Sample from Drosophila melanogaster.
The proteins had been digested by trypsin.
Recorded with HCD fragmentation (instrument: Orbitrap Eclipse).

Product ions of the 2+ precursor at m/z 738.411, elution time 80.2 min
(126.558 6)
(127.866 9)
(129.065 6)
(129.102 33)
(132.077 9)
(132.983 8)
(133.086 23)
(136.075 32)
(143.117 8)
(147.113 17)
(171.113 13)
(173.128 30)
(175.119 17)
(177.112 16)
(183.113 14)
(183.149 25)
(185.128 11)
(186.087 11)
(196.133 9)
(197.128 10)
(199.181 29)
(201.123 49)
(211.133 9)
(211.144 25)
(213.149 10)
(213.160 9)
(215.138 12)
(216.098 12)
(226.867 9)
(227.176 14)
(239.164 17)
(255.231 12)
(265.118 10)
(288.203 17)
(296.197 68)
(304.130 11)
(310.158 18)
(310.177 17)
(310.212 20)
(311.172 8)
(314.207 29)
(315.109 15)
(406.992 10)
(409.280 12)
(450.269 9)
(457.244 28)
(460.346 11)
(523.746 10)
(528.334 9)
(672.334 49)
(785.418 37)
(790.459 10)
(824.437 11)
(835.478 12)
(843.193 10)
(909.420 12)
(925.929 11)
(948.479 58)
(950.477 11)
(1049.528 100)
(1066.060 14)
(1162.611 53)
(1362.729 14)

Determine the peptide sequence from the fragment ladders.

The neutral mass calculated from the precursor m/z 738.411 and charge 2+ is 1474.807 Da.

y series (read from the C-terminus; start 19.018, water plus a proton):
y1 147.113: +128.095 = K
y2 310.177: +163.064 = Y
y3 457.244: +147.067 = F
y5 672.334: +215.090 = a gap (could be N + T, or Q + S, in either order)
y6 785.418: +113.084 = L/I
y7 948.479: +163.061 = Y
y8 1049.528: +101.049 = T
y9 1162.611: +113.083 = L/I
y11 1362.729: +200.118 = a gap (could be L/I + S, or T + V, in either order)
Subtract the last y ion from the whole peptide (MH+): 113.09 = L/I

Reading the b ions from the N-terminus, with a proton (1.007) as the start:
b2 201.123: +200.116 = a gap (could be L/I + S, or T + V, in either order)
b3 314.207: +113.084 = L/I
b5 528.334: +214.127 = a gap (could be L/I + T, in either order)

From b 201.123, y 1362.729 and the neutral mass: 87.03 = S

Reading, N- to C-terminus: LSLLTYL[215.090 Da]FYK (unresolved stretches are given as masses). Each L may be isoleucine.

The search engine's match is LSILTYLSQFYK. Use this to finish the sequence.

215.090 = SQ (calculated 215.091)
The peptide's calculated mass is 1474.807 Da.

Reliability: 99%
Fragment matches: 129.102 = y1-H2O, 136.075 = imm. Y, 147.113 = y1, 173.128 = a2, 183.113 = b2-H2O, 197.128 = LT-H2O internal, 199.181 = IL-CO internal, 201.123 = b2, 215.138 = LT internal, 216.098 = SQ internal, 227.176 = IL internal, 265.118 = TY internal, 296.197 = b3-H2O, 310.177 = y2, 314.207 = b3, 409.280 = b4-H2O, 457.244 = y3, 528.334 = b5, 672.334 = y5, 785.418 = y6, 948.479 = y7, 1049.528 = y8, 1162.611 = y9, 1362.729 = y11